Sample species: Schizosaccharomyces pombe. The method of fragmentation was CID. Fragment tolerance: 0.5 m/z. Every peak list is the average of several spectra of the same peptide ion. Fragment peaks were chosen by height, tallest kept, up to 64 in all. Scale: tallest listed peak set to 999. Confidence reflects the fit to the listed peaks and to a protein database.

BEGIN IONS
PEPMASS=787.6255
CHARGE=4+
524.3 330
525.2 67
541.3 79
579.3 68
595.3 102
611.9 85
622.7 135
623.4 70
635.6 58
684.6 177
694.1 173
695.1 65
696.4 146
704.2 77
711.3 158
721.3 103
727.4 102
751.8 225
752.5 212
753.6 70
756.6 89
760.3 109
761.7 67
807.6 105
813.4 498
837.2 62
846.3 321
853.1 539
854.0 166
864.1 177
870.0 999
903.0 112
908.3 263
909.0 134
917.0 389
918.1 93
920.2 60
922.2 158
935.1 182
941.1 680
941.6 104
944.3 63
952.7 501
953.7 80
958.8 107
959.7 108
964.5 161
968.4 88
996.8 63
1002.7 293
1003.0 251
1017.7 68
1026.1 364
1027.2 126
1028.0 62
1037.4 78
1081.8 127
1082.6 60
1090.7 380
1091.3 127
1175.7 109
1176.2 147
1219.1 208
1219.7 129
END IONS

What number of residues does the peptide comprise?
Length: 31 residues.

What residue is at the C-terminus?
K, that is, lysine.

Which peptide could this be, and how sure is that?
AANAGGVAVSGLEM(ox)AQNAQFSTWTHAEVDAK
Estimated confidence: high, 99%

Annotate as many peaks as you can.
y24+++ or b19-H2O++ = 870.0, y27+++ = 941.1, y15++ = 853.1, y17++ or b20++ = 952.7, y22+++ = 813.4, y16++ = 917.0, y19++ = 1090.7, y18++ = 1026.1, b7-NH3 = 524.3, y23+++ = 846.3, y29+++ = 1002.7, y22++ = 1219.1, y18+++ = 684.6, b9 = 711.3, y12++ = 696.4, y25+++ = 903.0, y21++ = 1175.7, b8-NH3 = 595.3, b12 = 968.4, y16+++ = 611.9, b7 = 541.3, y10++ = 579.3, b7-NH3 isotope = 525.2

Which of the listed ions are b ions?
b7, b9 and b12.

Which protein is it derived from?
NADP-specific glutamate dehydrogenase (gdh1, P78804), residues 368 to 398.

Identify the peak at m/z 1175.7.
The annotation at m/z 1175.7 is y21++, which stands for the last 21 residues (GLEMAQNAQFSTWTHAEVDAK), charge 2+.